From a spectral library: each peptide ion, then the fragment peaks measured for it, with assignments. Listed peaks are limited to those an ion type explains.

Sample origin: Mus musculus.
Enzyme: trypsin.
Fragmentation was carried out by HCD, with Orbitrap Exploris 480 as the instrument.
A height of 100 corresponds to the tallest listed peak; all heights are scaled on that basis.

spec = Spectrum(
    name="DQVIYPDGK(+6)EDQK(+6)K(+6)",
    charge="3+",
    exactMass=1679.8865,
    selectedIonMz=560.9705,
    mz=[135.123, 136.076, 153.133, 216.098, 226.083, 227.066, 244.093, 343.163, 415.308, 425.763, 522.798, 531.802, 604.328, 613.332, 648.294, 659.375, 850.516, 965.549, 1062.594, 1225.674],
    intensity=[24.06, 61.86, 8.79, 10.89, 13.72, 27.87, 100.00, 13.68, 12.72, 12.48, 18.85, 83.65, 9.70, 67.24, 10.22, 9.67, 23.22, 16.70, 78.86, 7.27],
    ann=["y1-H2O", "imm Y", "y1", "a2", "b2-H2O", "b2-NH3", "b2", "b3", "y3", "y7++", "y9-H2O++", "y9++", "y10-H2O++", "y10++", "int. PDGK(+6)ED", "y5", "y7", "y8", "y9", "y10"]
)
Probability correct: 99%